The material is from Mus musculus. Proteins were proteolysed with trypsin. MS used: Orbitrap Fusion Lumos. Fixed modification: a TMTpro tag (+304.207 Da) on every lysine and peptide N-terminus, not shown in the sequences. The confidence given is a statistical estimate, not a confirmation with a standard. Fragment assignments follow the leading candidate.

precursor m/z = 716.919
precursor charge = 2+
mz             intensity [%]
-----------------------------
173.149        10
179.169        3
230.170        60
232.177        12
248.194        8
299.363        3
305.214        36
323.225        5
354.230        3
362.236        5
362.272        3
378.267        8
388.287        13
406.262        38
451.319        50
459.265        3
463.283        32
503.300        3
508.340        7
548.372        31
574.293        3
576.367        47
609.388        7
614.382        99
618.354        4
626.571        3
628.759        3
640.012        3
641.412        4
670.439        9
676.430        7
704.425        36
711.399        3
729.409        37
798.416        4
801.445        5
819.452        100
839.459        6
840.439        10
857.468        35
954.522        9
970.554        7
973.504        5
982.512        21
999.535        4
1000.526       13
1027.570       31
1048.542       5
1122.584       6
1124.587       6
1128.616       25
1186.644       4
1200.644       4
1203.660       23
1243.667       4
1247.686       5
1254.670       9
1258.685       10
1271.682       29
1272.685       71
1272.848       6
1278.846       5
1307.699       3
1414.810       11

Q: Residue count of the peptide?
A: It has 7 residues.

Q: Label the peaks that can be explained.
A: 451.319 = y1+ | 614.382 = y2+ | 729.409 = y3+ | 857.468 = y4+ | 970.554 = y5+ | 1027.570 = y6+ | 406.262 = b1+ | 463.283 = b2+ | 576.367 = b3+ | 704.425 = b4+ | 819.452 = b5+ | 982.512 = b6+ | 711.399 = y3-H2O+ | 839.459 = y4-H2O+ | 840.439 = y4-NH3+ | 801.445 = b5-H2O+ | 378.267 = a1+ | 548.372 = a3+ | 676.430 = a4+ | 954.522 = a6+ | 305.214 = tag ion

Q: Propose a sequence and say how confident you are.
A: TGIQDYK (prob. 99%)

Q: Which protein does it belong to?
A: Protein phosphatase 1 regulatory subunit 3A (Ppp1r3a, Q99MR9), residues 470 to 476.

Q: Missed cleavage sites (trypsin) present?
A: Missed sites: 0.

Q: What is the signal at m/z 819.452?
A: Peak at m/z 819.452, assigned b5+: the first 5 residues (TGIQD), charge 1+.